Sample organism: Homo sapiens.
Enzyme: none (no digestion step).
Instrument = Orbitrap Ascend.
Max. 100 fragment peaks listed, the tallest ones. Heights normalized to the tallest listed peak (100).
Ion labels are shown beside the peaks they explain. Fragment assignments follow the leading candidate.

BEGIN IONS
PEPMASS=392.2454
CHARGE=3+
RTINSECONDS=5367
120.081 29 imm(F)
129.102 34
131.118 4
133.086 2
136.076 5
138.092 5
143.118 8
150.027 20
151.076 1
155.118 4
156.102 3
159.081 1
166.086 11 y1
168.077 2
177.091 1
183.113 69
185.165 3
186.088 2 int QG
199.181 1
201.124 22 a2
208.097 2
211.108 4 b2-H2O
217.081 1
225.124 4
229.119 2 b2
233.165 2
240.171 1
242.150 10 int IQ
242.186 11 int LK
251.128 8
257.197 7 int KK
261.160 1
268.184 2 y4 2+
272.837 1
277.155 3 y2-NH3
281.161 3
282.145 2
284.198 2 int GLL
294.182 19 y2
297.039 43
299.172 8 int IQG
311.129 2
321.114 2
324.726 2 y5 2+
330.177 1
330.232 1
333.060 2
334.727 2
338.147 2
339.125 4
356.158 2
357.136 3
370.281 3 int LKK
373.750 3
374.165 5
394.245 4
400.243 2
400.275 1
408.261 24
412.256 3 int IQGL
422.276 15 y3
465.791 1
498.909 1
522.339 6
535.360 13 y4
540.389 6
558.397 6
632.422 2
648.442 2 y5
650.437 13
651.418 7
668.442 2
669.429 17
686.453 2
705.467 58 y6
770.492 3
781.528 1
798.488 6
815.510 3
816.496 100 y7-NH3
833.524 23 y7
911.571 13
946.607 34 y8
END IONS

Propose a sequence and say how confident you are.
EVIQGLLKKF, probability 99%

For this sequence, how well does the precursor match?
Calc. m/z 392.2447, error +1.9 ppm.

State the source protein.
Ras association domain-containing protein 5 (RASSF5, Q8WWW0), residues 300 to 309.

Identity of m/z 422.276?
The ion observed at m/z 422.276 is y3. It represents the last 3 residues (KKF), charge 1+.

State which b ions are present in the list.
b2.